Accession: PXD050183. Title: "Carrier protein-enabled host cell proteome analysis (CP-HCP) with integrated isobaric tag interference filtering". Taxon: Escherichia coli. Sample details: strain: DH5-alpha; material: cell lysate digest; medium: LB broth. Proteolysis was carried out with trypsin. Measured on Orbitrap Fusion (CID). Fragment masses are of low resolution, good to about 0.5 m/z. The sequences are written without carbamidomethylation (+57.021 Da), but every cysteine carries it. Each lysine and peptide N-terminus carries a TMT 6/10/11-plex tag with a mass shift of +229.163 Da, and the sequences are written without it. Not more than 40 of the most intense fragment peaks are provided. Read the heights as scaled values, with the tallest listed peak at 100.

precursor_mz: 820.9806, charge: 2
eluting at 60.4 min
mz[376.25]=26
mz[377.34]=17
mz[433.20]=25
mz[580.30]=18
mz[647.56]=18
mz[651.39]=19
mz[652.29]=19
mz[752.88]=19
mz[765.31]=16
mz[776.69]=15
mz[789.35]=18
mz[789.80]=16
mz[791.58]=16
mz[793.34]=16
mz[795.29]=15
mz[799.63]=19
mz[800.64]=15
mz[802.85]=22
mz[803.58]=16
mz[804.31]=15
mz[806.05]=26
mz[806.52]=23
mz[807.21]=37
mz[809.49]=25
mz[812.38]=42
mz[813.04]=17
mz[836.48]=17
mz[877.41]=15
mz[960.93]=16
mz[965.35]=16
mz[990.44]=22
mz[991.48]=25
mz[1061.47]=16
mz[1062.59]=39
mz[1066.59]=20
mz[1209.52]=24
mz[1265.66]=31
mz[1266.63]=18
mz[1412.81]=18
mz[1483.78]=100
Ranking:
#1 FAQTEALAFGK	almost certain
PTMs: only the fixed ones
Chemical formula: C71[13C]8H123N15[15N]2O20
Calculated monoisotopic mass: 1639.9339 Da
Precursor mass error: +7.7 ppm
Bonds covered: 6 of 10
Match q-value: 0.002
Species: Escherichia coli
Precursor neutral mass: 1639.947 Da
Peak labels: 376.25 y1 | 433.20 y2 | 580.30 y3 | 651.39 y4 | 806.52 b5 | 877.41 b6 | 990.44 b7 | 1061.47 b8 | 1265.66 b10 | 789.35 b5-NH3 | 1266.63 b10+i